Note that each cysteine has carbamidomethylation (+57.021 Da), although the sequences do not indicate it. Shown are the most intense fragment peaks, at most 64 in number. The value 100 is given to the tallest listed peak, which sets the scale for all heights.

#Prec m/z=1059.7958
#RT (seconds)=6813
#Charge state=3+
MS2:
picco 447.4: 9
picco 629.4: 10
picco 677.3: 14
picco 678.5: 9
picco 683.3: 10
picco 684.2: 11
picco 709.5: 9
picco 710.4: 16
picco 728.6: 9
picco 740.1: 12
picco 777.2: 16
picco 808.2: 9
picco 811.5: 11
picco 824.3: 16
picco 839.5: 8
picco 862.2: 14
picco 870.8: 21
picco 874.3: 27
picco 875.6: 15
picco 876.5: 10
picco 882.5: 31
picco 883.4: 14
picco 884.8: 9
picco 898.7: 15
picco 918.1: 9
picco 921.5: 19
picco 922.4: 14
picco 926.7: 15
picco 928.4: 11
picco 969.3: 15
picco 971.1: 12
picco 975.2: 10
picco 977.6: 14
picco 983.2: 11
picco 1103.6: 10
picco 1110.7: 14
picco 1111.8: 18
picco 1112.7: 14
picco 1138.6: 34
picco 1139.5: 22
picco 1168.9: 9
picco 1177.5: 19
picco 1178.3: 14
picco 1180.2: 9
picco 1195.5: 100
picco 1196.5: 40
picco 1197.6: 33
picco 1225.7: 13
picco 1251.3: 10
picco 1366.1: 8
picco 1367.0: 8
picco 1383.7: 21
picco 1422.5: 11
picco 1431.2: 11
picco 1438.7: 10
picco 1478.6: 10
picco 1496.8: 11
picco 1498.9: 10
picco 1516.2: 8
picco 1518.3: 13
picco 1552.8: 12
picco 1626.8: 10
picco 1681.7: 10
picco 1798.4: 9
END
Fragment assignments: y4 (447.4) | y6 (677.3) | b6 (710.4) | b14-H2O^2+ (740.1) | y14^2+ (777.2) | b7 (811.5) | y7 (824.3) | b16^2+ (870.8) | b8 (882.5) | b8 isotope (883.4) | b18-H2O^2+ (983.2) | b10 (1110.7) | y10 (1138.6) | y10 isotope (1139.5) | y11-H2O or b22^2+ (1177.5) | y11 (1195.5) | y11 isotope (1196.5) | b11 or y23-H2O^2+ (1225.7) | b23^2+ (1251.3) | b25^2+ (1366.1) | b13 (1383.7) | y13 (1438.7) | b14 (1496.8) | b28^2+ (1516.2) | y14 (1552.8) | y15 (1681.7)
Best hit: IAHECVTAIDDGTIENGWGSLNM(ox)DDEGNK [almost certain, 99%]
Modified residues: oxidation on M23
Elemental formula: C130H201N37O52S2
Precursor error: -0.2 ppm
Bond coverage: 14 of 28
Source protein: Zn-dependent protease (B9G79_13770, A0A1Z3NAS2)

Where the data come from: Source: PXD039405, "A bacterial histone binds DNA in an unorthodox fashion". Sample details: organism: Bdellovibrio bacteriovorus; material: cells; extract: sucrose gradient top fraction (soluble cytosolic proteins); method: LTQ Orbitrap Velos, CID, 120 min stepped gradient. Protease for the digest: trypsin. Fragmentation type: CID. Fragments were measured at unit resolution, so match them within 0.5 m/z.